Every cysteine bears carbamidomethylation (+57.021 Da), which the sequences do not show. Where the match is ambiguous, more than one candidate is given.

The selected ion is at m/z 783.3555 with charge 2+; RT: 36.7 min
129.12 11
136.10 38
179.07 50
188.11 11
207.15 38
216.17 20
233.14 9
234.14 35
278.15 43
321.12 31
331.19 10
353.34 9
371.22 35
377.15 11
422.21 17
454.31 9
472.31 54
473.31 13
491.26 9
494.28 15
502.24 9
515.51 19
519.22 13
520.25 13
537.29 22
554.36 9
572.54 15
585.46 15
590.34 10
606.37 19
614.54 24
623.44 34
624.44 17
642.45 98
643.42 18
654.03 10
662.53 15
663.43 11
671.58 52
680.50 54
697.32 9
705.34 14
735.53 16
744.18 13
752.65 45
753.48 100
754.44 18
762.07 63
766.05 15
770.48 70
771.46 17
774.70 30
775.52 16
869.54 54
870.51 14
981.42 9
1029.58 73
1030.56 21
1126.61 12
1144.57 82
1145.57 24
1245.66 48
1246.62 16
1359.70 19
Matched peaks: 234.14 (y2 +SK), 371.22 (y3 +H), 472.31 (y4 +T), 585.46 (y5 +L), 642.45 (y6 +G), 770.48 (y7 +Q), 869.54 (y8 +V), 1029.58 (y9 +C), 515.51 (y9^2), 1144.57 (y10 +D), 1245.66 (y11 +T), 623.44 (y11^2), 1359.70 (y12 +N), 680.50 (y12^2), 207.15 (b1 +[Carbamyl]-Y), 321.12 (b2 +N), 422.21 (b3 +T), 537.29 (b4 +D), 697.32 (b5 +C), 981.42 (b8 +VQG), 129.12 (y1-H2O), 216.17 (y2-H2O), 353.34 (y3-H2O), 454.31 (y4-H2O), 753.48 (y7-NH3), 1126.61 (y10-H2O), 614.54 (y11-H2O^2), 519.22 (b4-H2O), 520.25 (b4-NH3), 179.07 (a1), 774.70 (precursor-H2O^2), 136.10 (immonium Y), 473.31 (y4+i), 643.42 (y6+i), 754.44 (y7-NH3+i), 771.46 (y7+i), 870.51 (y8+i), 1030.56 (y9+i), 1145.57 (y10+i), 1246.62 (y11+i)
Hits: {"[Carbamyl]-YNTDCVQGLTHSK": "highly likely, 90%"}
Modifications: carbamylation on the N-terminus
Theoretical neutral mass: 1564.6940 Da
Error: +1.6 ppm
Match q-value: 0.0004
Source protein: Sodium/potassium-transporting ATPase subunit alpha-3 (Atp1a3, Q6PIC6)

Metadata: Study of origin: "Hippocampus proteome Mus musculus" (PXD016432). In terms of species, the sample is from Mus musculus. Cleaved with trypsin. Precursors were fragmented using HCD; instrument: Orbitrap Fusion ETD. The fragment scans are low resolution (about ±0.5 m/z).